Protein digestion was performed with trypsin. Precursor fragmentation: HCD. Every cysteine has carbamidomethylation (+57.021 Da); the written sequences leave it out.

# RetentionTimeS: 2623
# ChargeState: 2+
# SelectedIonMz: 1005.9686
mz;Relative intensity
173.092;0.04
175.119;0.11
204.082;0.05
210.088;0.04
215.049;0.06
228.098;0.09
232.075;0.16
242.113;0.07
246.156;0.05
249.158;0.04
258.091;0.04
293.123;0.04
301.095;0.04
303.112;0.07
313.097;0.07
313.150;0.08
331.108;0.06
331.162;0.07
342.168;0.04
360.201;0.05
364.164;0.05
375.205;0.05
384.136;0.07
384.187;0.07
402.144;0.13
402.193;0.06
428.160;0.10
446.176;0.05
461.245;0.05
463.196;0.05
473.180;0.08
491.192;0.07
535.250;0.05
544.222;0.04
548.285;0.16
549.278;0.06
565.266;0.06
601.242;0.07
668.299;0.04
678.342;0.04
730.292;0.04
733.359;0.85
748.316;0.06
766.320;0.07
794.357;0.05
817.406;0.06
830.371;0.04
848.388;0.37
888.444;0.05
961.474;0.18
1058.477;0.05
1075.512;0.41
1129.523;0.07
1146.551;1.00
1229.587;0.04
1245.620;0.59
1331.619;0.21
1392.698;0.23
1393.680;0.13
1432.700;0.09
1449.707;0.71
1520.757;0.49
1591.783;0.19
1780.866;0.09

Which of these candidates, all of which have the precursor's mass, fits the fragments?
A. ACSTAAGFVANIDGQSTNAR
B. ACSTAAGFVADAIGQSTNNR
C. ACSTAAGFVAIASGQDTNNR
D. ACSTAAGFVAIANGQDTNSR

A. Matching the b and y ions to the spectrum gives 18 for A, 11 for B, 11 for C and 11 for D.

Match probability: 0.99
Peak assignments: 173.092 -> internal TA; 175.119 -> y1; 204.082 -> a2; 232.075 -> b2; 246.156 -> y2; 301.095 -> b3-H2O; 331.162 -> internal STAA; 360.201 -> y3; 375.205 -> internal AGFV; 402.144 -> b4-H2O; 461.245 -> y4; 463.196 -> a5; 473.180 -> b5-H2O; 491.192 -> b5; 544.222 -> b6-H2O; 548.285 -> y5; 565.266 -> y11-NH3++; 601.242 -> b7-H2O; 733.359 -> y7; 748.316 -> b8-H2O; 766.320 -> b8; 830.371 -> y8-H2O; 848.388 -> y8; 961.474 -> y9; 1075.512 -> y10; 1129.523 -> y11-NH3; 1146.551 -> y11; 1245.620 -> y12; 1392.698 -> y13; 1449.707 -> y14; 1520.757 -> y15; 1591.783 -> y16